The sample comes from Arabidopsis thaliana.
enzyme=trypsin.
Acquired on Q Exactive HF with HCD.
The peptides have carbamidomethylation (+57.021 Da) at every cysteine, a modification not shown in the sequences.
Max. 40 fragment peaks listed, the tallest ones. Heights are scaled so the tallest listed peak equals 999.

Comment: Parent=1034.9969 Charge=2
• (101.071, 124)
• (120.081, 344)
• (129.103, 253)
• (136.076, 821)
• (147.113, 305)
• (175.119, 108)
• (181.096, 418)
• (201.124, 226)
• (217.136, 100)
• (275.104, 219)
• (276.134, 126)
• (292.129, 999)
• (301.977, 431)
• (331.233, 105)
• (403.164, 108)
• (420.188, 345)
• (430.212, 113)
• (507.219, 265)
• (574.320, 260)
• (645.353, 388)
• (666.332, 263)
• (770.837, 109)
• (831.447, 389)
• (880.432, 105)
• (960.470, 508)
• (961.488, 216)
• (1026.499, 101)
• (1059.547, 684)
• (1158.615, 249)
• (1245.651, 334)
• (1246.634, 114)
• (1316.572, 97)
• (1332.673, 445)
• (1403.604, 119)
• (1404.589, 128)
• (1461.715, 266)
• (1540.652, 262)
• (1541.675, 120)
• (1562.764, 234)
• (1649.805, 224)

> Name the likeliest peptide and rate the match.
1. YQQSTESSVVEWANEALK - 99%

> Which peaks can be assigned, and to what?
{"147.113": "y1", "331.233": "y3", "574.320": "y5", "645.353": "y6", "831.447": "y7", "960.470": "y8", "1059.547": "y9", "1158.615": "y10", "1245.651": "y11", "1332.673": "y12", "1461.715": "y13", "1562.764": "y14", "1649.805": "y15", "292.129": "b2", "420.188": "b3", "507.219": "b4", "129.103": "y1-H2O", "880.432": "y16-H2O^2", "275.104": "b2-NH3", "403.164": "b3-NH3", "1026.499": "precursor-NH3^2", "101.071": "imm Q", "136.076": "imm Y"}

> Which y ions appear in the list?
y1, y3, y5, y6, y7, y8, y9, y10, y11, y12, y13, y14 and y15.